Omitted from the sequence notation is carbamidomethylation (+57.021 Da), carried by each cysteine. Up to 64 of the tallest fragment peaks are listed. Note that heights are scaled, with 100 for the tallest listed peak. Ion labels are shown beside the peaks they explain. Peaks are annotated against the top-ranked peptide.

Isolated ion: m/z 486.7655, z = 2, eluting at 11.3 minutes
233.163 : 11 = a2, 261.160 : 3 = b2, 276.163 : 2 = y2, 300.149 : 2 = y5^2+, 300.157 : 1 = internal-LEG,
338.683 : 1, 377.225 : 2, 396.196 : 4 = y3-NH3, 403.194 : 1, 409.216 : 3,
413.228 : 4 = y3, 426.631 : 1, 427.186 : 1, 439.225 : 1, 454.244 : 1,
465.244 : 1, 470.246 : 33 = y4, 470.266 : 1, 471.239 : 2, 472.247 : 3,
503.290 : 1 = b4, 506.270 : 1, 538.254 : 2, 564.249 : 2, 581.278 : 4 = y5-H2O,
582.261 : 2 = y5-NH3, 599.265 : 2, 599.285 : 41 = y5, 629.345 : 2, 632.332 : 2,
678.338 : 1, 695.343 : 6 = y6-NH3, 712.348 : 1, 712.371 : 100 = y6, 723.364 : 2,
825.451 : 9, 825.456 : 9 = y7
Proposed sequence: FILEGHTR 0.99
Modified residues: none; Monoisotopic mass: 971.5189 Da; Error: -2.5 ppm; Matched intensity: 84%; Bond coverage: 6 of 7; Protein: Coatomer subunit alpha (COP1, P53622); Order not fixed by the main ion series: T7-R8

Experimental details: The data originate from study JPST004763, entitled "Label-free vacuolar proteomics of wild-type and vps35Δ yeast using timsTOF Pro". The biological material was derived from Saccharomyces cerevisiae. Isolated vacuoles digested with the iST kit; label-free DDA-PASEF on a timsTOF Pro; searched against UniProt yeast with PEAKS Studio X at 1% FDR. Conditions of this sample: strain: BY4741; material: isolated vacuoles; genotype: vps35 deletion; time: stationary phase. Protease for the digest: trypsin. Acquisition was done on timsTOF Pro.